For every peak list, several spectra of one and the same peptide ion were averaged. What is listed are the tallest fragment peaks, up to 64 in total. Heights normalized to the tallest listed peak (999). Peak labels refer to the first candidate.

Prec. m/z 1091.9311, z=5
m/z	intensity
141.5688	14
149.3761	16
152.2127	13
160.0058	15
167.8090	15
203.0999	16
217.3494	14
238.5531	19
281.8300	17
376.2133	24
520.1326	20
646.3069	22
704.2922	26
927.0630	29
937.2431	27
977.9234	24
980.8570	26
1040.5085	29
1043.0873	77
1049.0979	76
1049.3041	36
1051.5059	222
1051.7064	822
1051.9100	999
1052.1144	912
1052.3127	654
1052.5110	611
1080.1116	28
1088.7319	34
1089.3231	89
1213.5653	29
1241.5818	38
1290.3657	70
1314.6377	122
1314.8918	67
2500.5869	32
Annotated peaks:
m/z 203.0999: b2
m/z 376.2133: y3
m/z 1040.5085: y8
m/z 1051.5059: y45^5
m/z 1051.7064: y45^5 M+1
m/z 1051.9100: y45^5 M+2
m/z 1052.1144: y45^5 M+3
m/z 1052.5110: b11-H2O
m/z 1241.5818: b23-NH3^2
Best candidate: TTPPVLDSDGSFFLYSKLTVDKSRWQQGNVFSC[Carbamidomethyl]SVMHEALHNHYTQK 0.60

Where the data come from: These are HCD spectra.